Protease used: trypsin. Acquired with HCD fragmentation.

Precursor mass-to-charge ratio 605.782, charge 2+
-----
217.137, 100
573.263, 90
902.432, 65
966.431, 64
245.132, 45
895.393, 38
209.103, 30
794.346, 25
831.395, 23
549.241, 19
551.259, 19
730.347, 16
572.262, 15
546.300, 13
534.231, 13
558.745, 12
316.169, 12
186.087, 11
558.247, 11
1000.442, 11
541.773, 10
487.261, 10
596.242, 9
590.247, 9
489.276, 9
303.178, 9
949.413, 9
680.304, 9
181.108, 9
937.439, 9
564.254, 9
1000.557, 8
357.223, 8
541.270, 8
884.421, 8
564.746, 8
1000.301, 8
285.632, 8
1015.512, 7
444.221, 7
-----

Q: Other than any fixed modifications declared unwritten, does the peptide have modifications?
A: Yes. The peptide carries the following: oxidation on M8.

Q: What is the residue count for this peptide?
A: It has 10 residues.

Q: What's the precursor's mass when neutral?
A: The m/z less the proton mass (1.00728), all multiplied by 2, is 1209.549 Da.

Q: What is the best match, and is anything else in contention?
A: MLATNETM[Oxidation]QR 0.99

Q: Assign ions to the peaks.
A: 217.137 is a2, 245.132 is b2, 303.178 is y2, 316.169 is b3, 487.261 is y4-CH4SO, 534.231 is y4-NH3, 551.259 is y4, 680.304 is y5, 730.347 is y6-CH4SO, 794.346 is y6, 831.395 is y7-CH4SO, 895.393 is y7, 902.432 is y8-CH4SO, 949.413 is y8-NH3, 966.431 is y8, 1015.512 is y9-CH4SO

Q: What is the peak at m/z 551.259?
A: m/z 551.259, ion y4, the last 4 residues (TMQR), charge 1+.

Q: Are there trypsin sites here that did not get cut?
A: No, none.

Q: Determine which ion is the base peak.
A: m/z 217.137 corresponds to a2, i.e. the first 2 residues (ML), charge 1+, minus CO.

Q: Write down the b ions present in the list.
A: b2 and b3.